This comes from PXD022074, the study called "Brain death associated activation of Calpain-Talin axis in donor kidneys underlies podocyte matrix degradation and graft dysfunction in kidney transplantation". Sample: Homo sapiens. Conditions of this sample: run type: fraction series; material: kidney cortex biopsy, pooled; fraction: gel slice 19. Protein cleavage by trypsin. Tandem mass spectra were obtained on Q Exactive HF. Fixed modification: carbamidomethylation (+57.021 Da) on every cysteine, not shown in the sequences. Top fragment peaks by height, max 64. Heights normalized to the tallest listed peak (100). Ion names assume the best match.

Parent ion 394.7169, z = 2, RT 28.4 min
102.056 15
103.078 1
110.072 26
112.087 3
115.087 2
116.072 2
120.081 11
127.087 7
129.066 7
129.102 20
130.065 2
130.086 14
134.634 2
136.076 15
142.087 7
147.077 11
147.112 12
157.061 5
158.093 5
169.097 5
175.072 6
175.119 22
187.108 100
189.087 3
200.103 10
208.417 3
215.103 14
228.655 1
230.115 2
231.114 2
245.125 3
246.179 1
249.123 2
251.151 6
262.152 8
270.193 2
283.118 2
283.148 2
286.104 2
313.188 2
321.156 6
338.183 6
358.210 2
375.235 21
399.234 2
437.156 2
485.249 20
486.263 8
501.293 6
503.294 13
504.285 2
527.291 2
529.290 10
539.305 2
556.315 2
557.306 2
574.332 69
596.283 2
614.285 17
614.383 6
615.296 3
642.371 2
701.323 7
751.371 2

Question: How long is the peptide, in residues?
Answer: It contains 7 residues.

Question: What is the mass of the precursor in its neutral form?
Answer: 787.419 Da, which is the difference m/z − 1.00728 multiplied by 2.

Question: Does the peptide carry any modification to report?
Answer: Nope.

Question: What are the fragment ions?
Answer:
y1 175.12
y2 262.15
y3 375.24
y4 503.29
y5 574.33
b2 215.10
y1-NH3 158.09
y2-NH3 245.13
y3-NH3 358.21
y4-NH3 486.26
y5-NH3 557.31
a2 187.11
int AQ 200.10
int AQL 313.19
imm. R-NH3 112.09

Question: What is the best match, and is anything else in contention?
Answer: DVAQLSR - 99%

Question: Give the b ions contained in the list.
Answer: b2.

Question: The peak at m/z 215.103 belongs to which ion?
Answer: Peak at m/z 215.103, assigned b2: the first 2 residues (DV), charge 1+.

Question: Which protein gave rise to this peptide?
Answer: Regulator of microtubule dynamics protein 1 (RMDN1, Q96DB5), residues 127 to 133.